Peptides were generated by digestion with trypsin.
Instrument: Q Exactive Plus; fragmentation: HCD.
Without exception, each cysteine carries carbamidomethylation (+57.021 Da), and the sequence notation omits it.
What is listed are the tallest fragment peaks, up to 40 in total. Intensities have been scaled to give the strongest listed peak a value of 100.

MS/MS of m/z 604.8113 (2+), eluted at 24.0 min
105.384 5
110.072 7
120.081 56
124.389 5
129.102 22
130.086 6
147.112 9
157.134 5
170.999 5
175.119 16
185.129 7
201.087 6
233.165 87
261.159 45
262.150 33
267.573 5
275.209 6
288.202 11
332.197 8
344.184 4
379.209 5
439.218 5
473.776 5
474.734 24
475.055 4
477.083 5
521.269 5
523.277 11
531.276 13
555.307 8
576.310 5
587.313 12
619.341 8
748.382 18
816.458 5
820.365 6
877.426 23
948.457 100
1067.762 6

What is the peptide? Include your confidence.
FLAQ(+0.98)EETNKK
Assignment confidence: 99%

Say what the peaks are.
{"120.081": "F immonium", "129.102": "y1-H2O", "130.086": "y1-NH3", "147.112": "y1", "157.134": "internal-LA-CO", "185.129": "internal-LA", "201.087": "internal-AQ(+0.98)", "233.165": "a2", "261.159": "b2", "275.209": "y2", "332.197": "b3", "439.218": "y7²⁺", "474.734": "y8²⁺", "531.276": "y9²⁺", "619.341": "y5", "748.382": "y6", "820.365": "b7", "877.426": "y7", "948.457": "y8"}

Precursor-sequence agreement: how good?
m/z calculated: 604.8115. Resulting error: -0.3 ppm.